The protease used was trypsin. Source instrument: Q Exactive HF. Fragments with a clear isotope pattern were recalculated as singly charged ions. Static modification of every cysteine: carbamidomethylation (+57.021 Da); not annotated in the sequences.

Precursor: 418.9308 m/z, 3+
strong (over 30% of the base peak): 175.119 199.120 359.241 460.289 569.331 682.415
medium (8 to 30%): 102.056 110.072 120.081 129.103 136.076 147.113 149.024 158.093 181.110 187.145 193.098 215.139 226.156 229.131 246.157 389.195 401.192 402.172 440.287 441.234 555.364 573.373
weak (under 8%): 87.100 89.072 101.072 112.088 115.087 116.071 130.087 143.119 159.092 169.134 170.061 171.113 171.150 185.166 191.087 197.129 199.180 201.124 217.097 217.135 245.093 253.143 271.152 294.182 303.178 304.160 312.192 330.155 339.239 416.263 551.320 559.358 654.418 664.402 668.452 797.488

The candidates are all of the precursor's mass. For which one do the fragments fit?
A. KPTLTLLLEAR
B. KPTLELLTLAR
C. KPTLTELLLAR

Which one? B, KPTLELLTLAR. Matched b and y ions per candidate: 5 for A, 9 for B and 5 for C.

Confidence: almost certain, 99%
Peak assignments:
y4: 460.289
y1: 175.119
b6: 682.415
b5: 569.331
y3: 359.241
internal-TL-CO: 187.145
y5: 573.373
y2: 246.157
y1-NH3: 158.093
y5-H2O: 555.364
internal-TL: 215.139
b2: 226.156
internal-PTLE: 441.234
y2-NH3: 229.131
imm(E): 102.056
b4: 440.287
a6: 654.418
internal-TL-H2O: 197.129
y7-H2O: 797.488
b6-H2O: 664.402
y6-H2O: 668.452
imm(R-NH3): 112.088
b5-H2O: 551.320
internal-PTL: 312.192
internal-PTL-H2O: 294.182